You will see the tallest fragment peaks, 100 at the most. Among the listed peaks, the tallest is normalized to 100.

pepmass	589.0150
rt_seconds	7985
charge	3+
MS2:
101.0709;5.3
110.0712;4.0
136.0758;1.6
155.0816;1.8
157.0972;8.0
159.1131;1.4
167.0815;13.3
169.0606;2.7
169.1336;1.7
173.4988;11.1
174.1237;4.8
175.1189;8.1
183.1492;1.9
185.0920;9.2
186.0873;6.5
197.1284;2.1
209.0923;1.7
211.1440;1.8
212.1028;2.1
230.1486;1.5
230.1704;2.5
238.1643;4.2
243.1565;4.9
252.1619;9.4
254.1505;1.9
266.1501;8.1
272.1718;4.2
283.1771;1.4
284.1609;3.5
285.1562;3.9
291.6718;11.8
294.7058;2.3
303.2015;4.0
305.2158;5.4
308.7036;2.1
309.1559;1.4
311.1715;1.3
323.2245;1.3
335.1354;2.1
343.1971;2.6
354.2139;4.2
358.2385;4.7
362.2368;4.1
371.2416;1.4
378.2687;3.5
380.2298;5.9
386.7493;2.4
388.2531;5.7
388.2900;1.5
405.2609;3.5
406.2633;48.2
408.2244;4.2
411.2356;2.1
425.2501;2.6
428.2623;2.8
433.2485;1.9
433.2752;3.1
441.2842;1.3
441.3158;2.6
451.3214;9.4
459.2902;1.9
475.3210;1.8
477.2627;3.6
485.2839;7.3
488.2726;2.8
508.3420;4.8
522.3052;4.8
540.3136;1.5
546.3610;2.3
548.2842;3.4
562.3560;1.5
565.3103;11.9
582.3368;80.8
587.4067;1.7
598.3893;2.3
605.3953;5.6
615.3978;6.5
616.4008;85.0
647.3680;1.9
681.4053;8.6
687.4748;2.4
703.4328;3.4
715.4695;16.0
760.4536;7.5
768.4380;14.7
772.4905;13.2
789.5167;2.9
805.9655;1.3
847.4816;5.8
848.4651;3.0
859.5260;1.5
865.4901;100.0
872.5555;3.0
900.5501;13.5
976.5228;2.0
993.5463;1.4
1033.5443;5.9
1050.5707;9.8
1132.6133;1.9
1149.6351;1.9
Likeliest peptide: [TMTpro]-TPIVGQPSVPGGPVR
Confidence in the match: medium, 75%
Other candidates: none in contention
Observed mass: 1764.023 Da
Annotated peaks:
- 865.4901: y9
- 616.4008: b3
- 582.3368: y6
- 406.2633: b1
- 715.4695: b4
- 768.4380: y8
- 900.5501: b6
- 167.0815: internal-PS-H2O
- 772.4905: b5
- 565.3103: y6-NH3
- 291.6718: y6++
- 1050.5707: y11
- 185.0920: internal-PS
- 681.4053: y7
- 175.1189: y1
- 266.1501: internal-PSV-H2O
- 157.0972: internal-VG
- 485.2839: y5
- 186.0873: internal-GQ
- 1033.5443: y11-NH3
- 847.4816: y9-H2O
- 305.2158: whole tag
- 101.0709: Imm-Q
- 354.2139: y3-NH3
- 408.2244: internal-PGGPV
- 285.1562: internal-VGQ
- 284.1609: internal-PSV
- 378.2687: a1
- 872.5555: a6
- 848.4651: y9-NH3
- 428.2623: y4
- 488.2726: y10-H2O++
- 687.4748: a4
- 598.3893: b3-H2O
- 197.1284: internal-VP
- 212.1028: internal-PGG
- 411.2356: y4-NH3
- 976.5228: y10-NH3
- 1149.6351: y12
- 183.1492: internal-PI-CO
- 254.1505: internal-VPG
- 433.2485: y9++
- 1132.6133: y12-NH3
- 475.3210: a2
- 211.1440: internal-PI
- 155.0816: internal-PG
- 169.1336: internal-VP-CO
- 993.5463: y10
- 371.2416: y3
- 309.1559: internal-PGGP
- 311.1715: internal-VPGG

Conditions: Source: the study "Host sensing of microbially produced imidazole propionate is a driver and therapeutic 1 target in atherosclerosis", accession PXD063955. Biological source: Mus musculus. Enzyme: trypsin. MS instrument: Orbitrap Fusion | fragmentation: HCD.